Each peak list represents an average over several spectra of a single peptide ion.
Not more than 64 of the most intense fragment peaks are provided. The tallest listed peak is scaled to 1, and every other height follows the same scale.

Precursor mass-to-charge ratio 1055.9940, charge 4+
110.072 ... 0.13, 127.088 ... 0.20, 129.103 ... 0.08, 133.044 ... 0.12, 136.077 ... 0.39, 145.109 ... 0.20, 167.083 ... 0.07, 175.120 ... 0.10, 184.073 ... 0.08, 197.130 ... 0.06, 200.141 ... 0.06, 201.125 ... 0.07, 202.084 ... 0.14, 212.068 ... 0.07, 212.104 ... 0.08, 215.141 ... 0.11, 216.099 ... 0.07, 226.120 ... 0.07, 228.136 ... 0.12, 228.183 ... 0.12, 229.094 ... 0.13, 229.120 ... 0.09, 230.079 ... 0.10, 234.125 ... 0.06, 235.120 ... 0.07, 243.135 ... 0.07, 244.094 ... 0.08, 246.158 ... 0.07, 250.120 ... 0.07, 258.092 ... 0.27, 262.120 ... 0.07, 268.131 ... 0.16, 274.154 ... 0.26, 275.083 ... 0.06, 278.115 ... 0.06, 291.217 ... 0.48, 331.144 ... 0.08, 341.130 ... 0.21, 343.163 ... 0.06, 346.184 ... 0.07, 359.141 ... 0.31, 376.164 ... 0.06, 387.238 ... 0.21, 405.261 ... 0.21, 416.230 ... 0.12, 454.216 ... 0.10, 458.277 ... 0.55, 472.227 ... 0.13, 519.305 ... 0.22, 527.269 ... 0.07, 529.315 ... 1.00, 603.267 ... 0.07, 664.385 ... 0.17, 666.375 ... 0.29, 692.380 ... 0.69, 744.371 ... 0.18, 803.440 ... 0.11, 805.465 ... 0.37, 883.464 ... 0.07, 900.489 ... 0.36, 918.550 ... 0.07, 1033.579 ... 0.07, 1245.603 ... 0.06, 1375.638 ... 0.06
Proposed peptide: [iTRAQ4plex]-EIAAYLLDNC[Carbamidomethyl]YNNFSNVPC[Carbamidomethyl]TIMVEAC[Carbamidomethyl]NPHFNNK[iTRAQ4plex] - 90%
Monoisotopic mass: 4219.9468 Da | Residues the ladder does not order: N9-E24, A25-N27
Fragment matches: y1 (291.22), y2 (405.26), y3 (519.31), y4 (666.38), y5 (803.44), y6 (900.49), y9 (1245.60), b1 (274.15), b2 (387.24), b3 (458.28), b4 (529.32), b5 (692.38), b6 (805.47), b7 (918.55), b8 (1033.58), y6-NH3 (883.46), a1 (246.16), a5 (664.39), SN-H2O internal (184.07), VP internal (197.13), LD-CO internal (201.13), SN internal (202.08), NP internal (212.10), TI internal (215.14), NN internal (229.09), LD internal (229.12), DN internal (230.08), NF-CO internal (234.13), PH internal (235.12), YN-CO internal (250.12), PC[Carbamidomethyl] internal (258.09), NF internal (262.12), NC[Carbamidomethyl] internal (275.08), YN internal (278.12), PC[Carbamidomethyl]T-H2O internal (341.13), LDN internal (343.16), TIM internal (346.18), PC[Carbamidomethyl]T internal (359.14), NNF internal (376.16), PC[Carbamidomethyl]TI internal (472.23), PC[Carbamidomethyl]TIM internal (603.27), imm(H) (110.07), imm(C(cam)) (133.04), imm(Y) (136.08), whole tag (145.11)

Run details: Sample: Plasmodium falciparum. The fragmentation method was HCD.